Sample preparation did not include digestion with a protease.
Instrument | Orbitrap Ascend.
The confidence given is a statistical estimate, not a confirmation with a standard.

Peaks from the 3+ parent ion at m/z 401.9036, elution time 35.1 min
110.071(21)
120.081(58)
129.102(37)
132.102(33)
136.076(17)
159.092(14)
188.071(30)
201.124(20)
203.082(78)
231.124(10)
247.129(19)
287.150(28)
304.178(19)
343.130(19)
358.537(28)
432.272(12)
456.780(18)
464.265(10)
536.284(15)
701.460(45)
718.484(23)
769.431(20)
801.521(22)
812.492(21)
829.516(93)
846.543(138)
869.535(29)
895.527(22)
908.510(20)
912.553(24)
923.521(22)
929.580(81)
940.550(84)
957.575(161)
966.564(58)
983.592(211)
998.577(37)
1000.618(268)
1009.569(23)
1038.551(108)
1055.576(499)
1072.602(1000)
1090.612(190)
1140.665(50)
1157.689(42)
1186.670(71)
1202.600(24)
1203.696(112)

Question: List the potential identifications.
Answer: FRKLRQQDL
Confidence in the match: confident, 99%

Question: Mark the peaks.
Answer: 120.08 imm F; 132.10 y1+; 247.13 y2+; 287.15 b2-NH3+; 304.18 b2+; 432.27 b3+; 701.46 b5+; 801.52 a6+; 812.49 b6-NH3+; 829.52 b6+; 929.58 a7+; 940.55 b7-NH3+; 957.58 b7+; 1055.58 b8-NH3+; 1072.60 b8+; 1203.70 precursor+